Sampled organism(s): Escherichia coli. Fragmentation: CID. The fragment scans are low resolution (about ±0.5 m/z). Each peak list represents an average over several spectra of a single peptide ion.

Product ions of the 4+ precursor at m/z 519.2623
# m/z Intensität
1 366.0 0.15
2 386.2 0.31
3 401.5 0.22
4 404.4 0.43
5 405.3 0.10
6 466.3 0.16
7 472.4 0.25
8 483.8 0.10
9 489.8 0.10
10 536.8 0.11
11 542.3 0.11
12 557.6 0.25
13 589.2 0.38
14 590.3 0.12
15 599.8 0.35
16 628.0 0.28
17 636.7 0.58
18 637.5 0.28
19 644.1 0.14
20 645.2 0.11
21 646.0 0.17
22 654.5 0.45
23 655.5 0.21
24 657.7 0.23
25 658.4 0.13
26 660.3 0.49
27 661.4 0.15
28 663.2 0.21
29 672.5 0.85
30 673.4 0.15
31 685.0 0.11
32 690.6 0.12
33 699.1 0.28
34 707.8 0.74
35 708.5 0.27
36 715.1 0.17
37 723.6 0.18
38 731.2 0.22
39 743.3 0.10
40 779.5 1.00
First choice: AM[+15.9949]IEAGAAAVHFEDQLASVK (0.90)
Mods: oxidation on M2 | Molecular formula: C90H144N24O30S | Monoisotopic mass: 2073.0201 Da | Matched intensity: 50% | Backbone bonds with an ion: 7 of 19 | Protein match: Isocitrate lyase (aceA, P0A9G6) | Order not fixed by the main ion series: A1-G6, V10-E13, D14-Q15, A17-K20
What each peak is: 779.5 = b15²⁺ | 672.5 = y12²⁺ | 707.8 = y13²⁺ | 636.7 = y11²⁺ | 660.3 = b7 | 404.4 = y4 | 589.2 = b6 | 657.7 = b13²⁺ | 731.2 = b8 | 661.4 = b7+i | 590.3 = b6+i | 405.3 = y4+i | 743.3 = y14²⁺ or y7-NH3